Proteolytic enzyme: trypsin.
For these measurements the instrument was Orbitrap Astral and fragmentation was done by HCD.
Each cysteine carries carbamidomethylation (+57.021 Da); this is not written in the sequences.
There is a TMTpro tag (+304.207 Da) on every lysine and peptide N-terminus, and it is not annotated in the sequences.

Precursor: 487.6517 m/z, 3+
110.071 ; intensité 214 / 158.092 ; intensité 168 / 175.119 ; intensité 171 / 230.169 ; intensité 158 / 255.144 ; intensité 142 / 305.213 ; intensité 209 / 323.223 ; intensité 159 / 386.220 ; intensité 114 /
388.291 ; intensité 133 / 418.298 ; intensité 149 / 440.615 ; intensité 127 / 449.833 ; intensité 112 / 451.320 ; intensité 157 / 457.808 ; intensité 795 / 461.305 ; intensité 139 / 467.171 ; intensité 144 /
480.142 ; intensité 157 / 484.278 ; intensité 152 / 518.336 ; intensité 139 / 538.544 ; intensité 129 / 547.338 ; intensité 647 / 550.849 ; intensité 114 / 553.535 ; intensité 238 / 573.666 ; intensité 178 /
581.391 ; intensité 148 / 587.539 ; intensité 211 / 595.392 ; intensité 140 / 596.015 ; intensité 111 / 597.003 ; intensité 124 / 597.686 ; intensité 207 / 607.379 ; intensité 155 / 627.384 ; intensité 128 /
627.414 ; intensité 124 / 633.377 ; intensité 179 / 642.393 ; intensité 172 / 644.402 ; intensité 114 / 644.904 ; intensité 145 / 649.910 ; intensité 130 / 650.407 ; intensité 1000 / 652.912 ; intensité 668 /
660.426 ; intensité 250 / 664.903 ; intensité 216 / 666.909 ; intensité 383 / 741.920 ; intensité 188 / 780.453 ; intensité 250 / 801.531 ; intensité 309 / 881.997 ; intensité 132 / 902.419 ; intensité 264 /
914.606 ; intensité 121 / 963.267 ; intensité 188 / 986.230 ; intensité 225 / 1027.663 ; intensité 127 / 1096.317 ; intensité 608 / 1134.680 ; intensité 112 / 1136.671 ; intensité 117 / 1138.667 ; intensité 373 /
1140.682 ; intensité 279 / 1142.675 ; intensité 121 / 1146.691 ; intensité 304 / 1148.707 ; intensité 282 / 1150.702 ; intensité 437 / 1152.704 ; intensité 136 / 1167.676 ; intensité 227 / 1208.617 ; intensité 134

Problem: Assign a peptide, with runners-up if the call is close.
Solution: LEIPKPR
Confidence in the match: very likely, 95%
Competing matches: none

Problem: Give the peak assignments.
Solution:
y5 2+: 457.808
b2: 547.338
y4: 801.531
b3: 660.426
intact tag: 305.213
y1: 175.119
y1-NH3: 158.092
b1: 418.298
y2-NH3: 255.144
b5 2+: 595.392
int. PKP: 627.414
y5: 914.606

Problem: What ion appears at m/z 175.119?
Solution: It is y1 at m/z 175.119: the last residue (R), charge 1+.